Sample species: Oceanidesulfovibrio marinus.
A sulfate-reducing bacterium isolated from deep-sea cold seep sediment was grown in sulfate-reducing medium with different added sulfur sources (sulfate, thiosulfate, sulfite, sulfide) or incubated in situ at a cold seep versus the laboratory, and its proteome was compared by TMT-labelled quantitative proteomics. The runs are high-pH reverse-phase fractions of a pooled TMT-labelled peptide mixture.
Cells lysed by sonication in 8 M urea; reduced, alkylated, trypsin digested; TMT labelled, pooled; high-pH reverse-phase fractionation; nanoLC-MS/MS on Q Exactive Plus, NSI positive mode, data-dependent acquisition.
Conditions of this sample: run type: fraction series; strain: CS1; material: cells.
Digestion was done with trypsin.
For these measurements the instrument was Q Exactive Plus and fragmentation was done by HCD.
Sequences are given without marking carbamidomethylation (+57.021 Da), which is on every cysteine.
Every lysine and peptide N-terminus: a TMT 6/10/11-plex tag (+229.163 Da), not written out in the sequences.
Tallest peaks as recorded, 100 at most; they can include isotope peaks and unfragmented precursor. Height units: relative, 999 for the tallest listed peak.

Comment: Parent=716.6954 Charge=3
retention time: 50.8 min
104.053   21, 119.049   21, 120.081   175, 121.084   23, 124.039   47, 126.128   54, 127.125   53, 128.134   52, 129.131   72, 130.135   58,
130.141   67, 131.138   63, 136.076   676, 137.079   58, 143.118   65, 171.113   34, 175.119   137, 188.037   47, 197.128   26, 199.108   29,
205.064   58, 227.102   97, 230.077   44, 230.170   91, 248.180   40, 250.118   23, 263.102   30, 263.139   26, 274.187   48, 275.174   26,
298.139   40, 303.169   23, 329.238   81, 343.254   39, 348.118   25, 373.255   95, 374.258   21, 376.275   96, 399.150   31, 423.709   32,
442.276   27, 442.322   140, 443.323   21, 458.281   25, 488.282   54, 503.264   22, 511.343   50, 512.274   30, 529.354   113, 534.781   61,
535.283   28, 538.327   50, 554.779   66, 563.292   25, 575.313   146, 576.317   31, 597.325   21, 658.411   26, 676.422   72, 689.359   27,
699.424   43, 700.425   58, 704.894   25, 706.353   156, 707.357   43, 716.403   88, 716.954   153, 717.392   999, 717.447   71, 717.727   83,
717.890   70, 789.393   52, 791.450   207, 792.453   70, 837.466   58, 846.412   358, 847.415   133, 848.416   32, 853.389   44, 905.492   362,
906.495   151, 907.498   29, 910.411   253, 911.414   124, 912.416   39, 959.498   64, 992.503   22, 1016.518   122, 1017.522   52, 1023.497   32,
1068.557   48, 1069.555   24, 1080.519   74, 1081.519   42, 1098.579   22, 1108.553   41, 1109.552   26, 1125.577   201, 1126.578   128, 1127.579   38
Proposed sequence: VISFDNYGIGM[Oxidation]MSDVVR, probability 0.95
Error: +2.3 ppm | Explained intensity: 67% | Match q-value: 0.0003 | Precursor neutral mass: 2147.064 Da
Marked peaks: 136.076 Y immonium, 905.492 b6, 846.412 y8-CH4SO, 910.411 y8, 791.450 b5, 1125.577 b8, 120.081 F immonium, 706.353 y6, 906.495 b6 isotope, 575.313 y5, 442.322 b2, 175.119 y1, 847.415 y8-CH4SO isotope, 1126.578 b8 isotope, 911.414 y8 isotope, 1016.518 y10-CH4SO, 529.354 b3, 373.255 y3, 230.170 intact tag, 329.238 b1, 1080.519 y10, 676.422 b4, 129.131 reporter, 792.453 b5 isotope, 130.141 reporter, 143.118 int GI-CO, 959.498 y9-CH4SO, 131.138 reporter, 137.079 Y immonium isotope, 205.064 int GM[Oxidation], 130.135 reporter, 126.128 reporter, 488.282 y4, 127.125 reporter, 789.393 y7-CH4SO, 128.134 reporter, 1017.522 y10-CH4SO isotope, 511.343 b3-H2O, 1068.557 b7, 274.187 y2, 230.077 int DN, 853.389 y7, 707.357 y6 isotope, 1081.519 y10 isotope, 1108.553 b8-NH3, 912.416 y8 2nd isotope, 1127.579 b8 2nd isotope, 171.113 int GI, 1023.497 y9, 848.416 y8-CH4SO 2nd isotope, 576.317 y5 isotope, 263.102 int FD, 907.498 b6 2nd isotope, 1109.552 b8-NH3 isotope, 658.411 b4-H2O, 1069.555 b7 isotope, 121.084 F immonium isotope, 104.053 M immonium, 443.323 b2 isotope, 374.258 y3 isotope